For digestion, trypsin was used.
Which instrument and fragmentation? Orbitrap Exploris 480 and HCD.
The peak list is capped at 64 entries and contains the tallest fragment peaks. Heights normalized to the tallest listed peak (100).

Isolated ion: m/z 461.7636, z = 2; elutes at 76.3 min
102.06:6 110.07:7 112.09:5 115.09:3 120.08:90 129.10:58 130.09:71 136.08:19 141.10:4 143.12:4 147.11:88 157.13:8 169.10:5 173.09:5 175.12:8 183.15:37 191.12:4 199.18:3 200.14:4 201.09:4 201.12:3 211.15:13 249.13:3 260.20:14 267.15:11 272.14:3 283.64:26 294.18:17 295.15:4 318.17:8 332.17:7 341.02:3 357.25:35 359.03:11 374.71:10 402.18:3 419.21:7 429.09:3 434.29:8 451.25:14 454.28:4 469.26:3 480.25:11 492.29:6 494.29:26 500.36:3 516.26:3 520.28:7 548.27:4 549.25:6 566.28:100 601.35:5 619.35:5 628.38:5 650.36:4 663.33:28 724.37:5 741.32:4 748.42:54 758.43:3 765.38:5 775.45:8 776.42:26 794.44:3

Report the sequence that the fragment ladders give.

Given a precursor m/z of 461.7636 and a charge of 2+, the neutral mass equals 921.513 Da.

We read the y series from the C-terminus, starting from water plus a proton (19.018):
y1 147.11: +128.09 = K
y2 260.20: +113.09 = L/I
y3 357.25: +97.05 = P
y5 628.38: +271.13 = a gap, perhaps D + R
y6 775.45: +147.07 = F
Subtract the last y ion from the whole peptide (MH+): 147.07 = F

b-ion ladder, read starting at the N-terminus, from a single proton (1.007):
b2 295.15: +294.14 = perhaps F + F
b3 451.25: +156.10 = R
b4 566.28: +115.03 = D
b5 663.33: +97.05 = P
b6 776.42: +113.09 = L/I
Delta (MH+ - H2O - last b): 128.09 = K

Assigned peptide FFRDPIK, theoretical mass 921.507 Da. Note that the steps do not separate L from I.

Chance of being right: 0.99
Fragment assignments:
566.28 → b4
120.08 → imm(F)
147.11 → y1
130.09 → y1-NH3
129.10 → y1-H2O
748.42 → a6
183.15 → PI-CO internal
357.25 → y3
663.33 → b5
776.42 → b6
283.64 → b4++
451.25 → b3
260.20 → y2
211.15 → PI internal
267.15 → a2
775.45 → y6
332.17 → b5++
419.21 → FRD internal
549.25 → b4-NH3
112.09 → imm(R-NH3)
628.38 → y5
548.27 → b4-H2O
295.15 → b2
516.26 → FRDP internal
272.14 → RD internal
758.43 → y6-NH3